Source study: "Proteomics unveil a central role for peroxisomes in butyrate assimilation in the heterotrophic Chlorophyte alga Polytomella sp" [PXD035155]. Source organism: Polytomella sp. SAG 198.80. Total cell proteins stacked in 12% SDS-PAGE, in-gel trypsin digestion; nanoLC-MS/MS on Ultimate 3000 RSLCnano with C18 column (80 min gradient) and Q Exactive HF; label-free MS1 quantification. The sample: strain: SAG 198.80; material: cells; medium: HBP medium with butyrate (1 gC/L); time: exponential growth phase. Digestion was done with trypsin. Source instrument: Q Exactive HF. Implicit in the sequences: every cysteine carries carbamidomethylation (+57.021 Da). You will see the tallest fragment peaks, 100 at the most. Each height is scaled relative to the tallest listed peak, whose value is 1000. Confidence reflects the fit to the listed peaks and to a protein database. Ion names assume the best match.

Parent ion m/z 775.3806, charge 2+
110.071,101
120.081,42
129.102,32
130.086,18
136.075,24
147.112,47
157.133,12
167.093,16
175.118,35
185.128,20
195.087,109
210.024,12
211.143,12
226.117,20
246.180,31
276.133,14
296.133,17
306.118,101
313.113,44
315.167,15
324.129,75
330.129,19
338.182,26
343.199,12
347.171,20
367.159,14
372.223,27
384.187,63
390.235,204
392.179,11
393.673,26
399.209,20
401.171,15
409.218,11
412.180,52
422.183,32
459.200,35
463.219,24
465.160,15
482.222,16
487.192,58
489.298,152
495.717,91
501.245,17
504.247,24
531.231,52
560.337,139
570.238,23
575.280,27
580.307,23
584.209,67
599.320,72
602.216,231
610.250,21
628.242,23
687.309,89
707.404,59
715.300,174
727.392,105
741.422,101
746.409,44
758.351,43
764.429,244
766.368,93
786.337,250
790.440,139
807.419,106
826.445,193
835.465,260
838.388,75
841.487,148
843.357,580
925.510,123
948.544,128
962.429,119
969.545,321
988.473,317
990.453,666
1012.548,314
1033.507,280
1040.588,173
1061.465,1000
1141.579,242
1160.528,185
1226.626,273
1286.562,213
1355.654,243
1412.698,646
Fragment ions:
- 147.112: y1 +K
- 246.180: y2 +V
- 390.235: y4 +GS
- 489.298: y5 +V
- 560.337: y6 +A
- 707.404: y7 +F
- 764.429: y8 +G
- 835.465: y9 +A
- 948.544: y10 +L
- 1226.626: y12 +YD
- 1412.698: y14 +GE
- 195.087: b2 +HG
- 324.129: b3 +E
- 487.192: b4 +Y
- 602.216: b5 +D
- 715.300: b6 +L
- 786.337: b7 +A
- 393.673: b7^2
- 843.357: b8 +G
- 422.183: b8^2
- 495.717: b9^2 +F
- 1061.465: b10 +A
- 531.231: b10^2
- 1160.528: b11 +V
- 129.102: y1-H2O
- 130.086: y1-NH3
- 372.223: y4-H2O
- 746.409: y8-H2O
- 306.118: b3-H2O
- 584.209: b5-H2O
- 1286.562: b13-H2O
- 167.093: a2
- 296.133: a3
- 687.309: a6
- 766.368: precursor-H2O^2
- 157.133: LA-CO internal
- 185.128: LA internal
- 276.133: AGF internal
- 315.167: AVGS internal
- 347.171: AGFA internal
- 392.179: YDL internal
- 463.219: YDLA internal
- 465.160: GEYD internal
- 110.071: Imm-H
- 120.081: Imm-F
- 136.075: Imm-Y
Assignment: HGEYDLAGFAVGSVK (90%)
Molecular formula: C70H104N18O22
Explained intensity: 58%
Protein match: Phosphoribosylformylglycinamidine cyclo-ligase (PPAR00522_LOCUS17058, A0A7S0VJZ2)
Position in protein: 172-186